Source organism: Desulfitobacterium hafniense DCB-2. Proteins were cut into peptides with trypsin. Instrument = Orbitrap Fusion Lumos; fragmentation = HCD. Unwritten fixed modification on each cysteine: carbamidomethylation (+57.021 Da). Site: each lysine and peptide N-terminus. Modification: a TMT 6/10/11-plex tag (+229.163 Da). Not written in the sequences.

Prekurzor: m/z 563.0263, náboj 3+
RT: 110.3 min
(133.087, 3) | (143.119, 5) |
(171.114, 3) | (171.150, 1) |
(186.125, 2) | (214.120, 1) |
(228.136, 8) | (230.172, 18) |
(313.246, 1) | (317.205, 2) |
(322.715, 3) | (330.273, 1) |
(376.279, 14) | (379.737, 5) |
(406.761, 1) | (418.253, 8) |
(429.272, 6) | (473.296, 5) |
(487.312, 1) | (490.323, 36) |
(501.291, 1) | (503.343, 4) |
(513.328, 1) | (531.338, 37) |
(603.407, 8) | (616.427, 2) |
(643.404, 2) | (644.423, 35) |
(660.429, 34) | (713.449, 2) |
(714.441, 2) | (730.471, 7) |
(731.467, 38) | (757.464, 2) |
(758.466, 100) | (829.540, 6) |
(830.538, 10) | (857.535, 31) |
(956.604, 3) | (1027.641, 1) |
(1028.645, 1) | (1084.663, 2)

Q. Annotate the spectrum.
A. 376.279 is y1 +K, 490.323 is y2 +N, 603.407 is y3 +L, 660.429 is y4 +G, 731.467 is y5 +A, 830.538 is y6 +V, 317.205 is b1 +S, 418.253 is b2 +T, 531.338 is b3 +L, 644.423 is b4 +L, 758.466 is b5 +N, 857.535 is b6 +V, 956.604 is b7 +V, 1027.641 is b8 +A, 1084.663 is b9 +G, 473.296 is y2-NH3, 643.404 is y4-NH3, 714.441 is y5-NH3, 513.328 is b3-H2O, 503.343 is a3, 616.427 is a4, 730.471 is a5, 829.540 is a6, 143.119 is internal VA-CO, 171.114 is internal VA, 186.125 is internal NV-CO, 214.120 is internal NV, 228.136 is internal LN, 230.172 is whole tag, 1028.645 is b8 iso1

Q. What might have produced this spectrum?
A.
1. STLLNVVAGLNK (very high, 99%)